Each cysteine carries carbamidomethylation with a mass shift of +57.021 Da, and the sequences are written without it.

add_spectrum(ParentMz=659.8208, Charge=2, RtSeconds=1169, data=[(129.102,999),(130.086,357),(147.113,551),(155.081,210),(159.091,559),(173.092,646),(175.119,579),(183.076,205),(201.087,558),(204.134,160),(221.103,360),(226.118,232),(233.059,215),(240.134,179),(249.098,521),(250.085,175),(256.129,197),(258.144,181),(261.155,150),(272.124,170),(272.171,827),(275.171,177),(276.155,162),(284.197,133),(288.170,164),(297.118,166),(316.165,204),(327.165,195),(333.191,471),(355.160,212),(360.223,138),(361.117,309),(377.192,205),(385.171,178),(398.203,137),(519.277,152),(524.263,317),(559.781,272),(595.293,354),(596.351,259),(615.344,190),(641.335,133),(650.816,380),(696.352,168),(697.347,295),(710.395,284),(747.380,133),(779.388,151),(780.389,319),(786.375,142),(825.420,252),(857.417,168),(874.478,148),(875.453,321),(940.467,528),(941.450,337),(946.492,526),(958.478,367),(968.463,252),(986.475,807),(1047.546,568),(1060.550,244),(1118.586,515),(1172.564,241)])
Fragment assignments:
m/z 129.10: y1-H2O
m/z 173.09: a2
m/z 159.09: W immonium
m/z 201.09: b2
m/z 147.11: y1
m/z 333.19: y2
m/z 650.82: prec-H2O++
m/z 130.09: y1-NH3
m/z 524.26: y8++
m/z 559.78: y9++
m/z 1172.56: y10-NH3
m/z 355.16: b4-H2O
m/z 183.08: b2-H2O
m/z 316.17: y2-NH3
m/z 272.12: b3
m/z 857.42: b8
m/z 747.38: y5
Best hit: EAATAQREEWK
Chance of being right: 0.99
Elemental formula: C56H87N17O20 | Theoretical neutral mass: 1317.6313 Da | Bonds covered: 6 of 10 | Source protein: Heterogeneous nuclear ribonucleoprotein D0 (HNRNPD, Q14103) | Residues: 88-98

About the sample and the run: The sample under study is from Homo sapiens. Peptide fragmentation: HCD.